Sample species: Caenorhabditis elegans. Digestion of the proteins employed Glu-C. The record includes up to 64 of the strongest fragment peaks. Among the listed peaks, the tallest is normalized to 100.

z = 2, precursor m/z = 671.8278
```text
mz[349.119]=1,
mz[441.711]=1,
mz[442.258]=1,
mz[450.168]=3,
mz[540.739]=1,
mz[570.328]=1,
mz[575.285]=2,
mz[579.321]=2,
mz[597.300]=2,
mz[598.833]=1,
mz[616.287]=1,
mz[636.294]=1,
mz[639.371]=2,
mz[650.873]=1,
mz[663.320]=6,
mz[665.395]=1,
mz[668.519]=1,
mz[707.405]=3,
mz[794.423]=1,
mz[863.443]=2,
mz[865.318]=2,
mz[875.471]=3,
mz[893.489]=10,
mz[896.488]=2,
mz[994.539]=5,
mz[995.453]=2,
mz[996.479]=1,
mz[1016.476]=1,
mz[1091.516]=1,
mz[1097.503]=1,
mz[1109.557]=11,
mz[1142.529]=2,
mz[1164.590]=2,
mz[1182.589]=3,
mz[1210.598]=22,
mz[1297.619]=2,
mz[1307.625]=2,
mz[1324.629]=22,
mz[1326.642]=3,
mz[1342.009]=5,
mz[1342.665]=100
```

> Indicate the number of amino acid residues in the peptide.
12 residues long.

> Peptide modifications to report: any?
The answer is no.

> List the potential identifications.
ISQIHQSVTDTN, 0.99

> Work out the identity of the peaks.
{"y6+": 636.294, "y10+": 1142.529, "b4+": 442.258, "b5+ +H": 579.321, "b7+ +QS": 794.423, "b8+ +V": 893.489, "b9+ +T": 994.539, "b10+ +D": 1109.557, "b11+ +T": 1210.598, "y9-H2O+": 996.479, "b8-H2O+": 875.471, "b11-NH3++": 597.300, "prec-NH3++": 663.320, "prec+": 1342.665}

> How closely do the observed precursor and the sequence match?
Using the theoretical m/z of 671.8335, one obtains an error of -8.5 ppm.

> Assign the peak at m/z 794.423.
m/z 794.423: b7+, the first 7 residues (ISQIHQS), charge 1+.

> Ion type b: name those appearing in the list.
b4, b5, b7, b8, b9, b10 and b11.

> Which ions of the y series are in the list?
y6 and y10.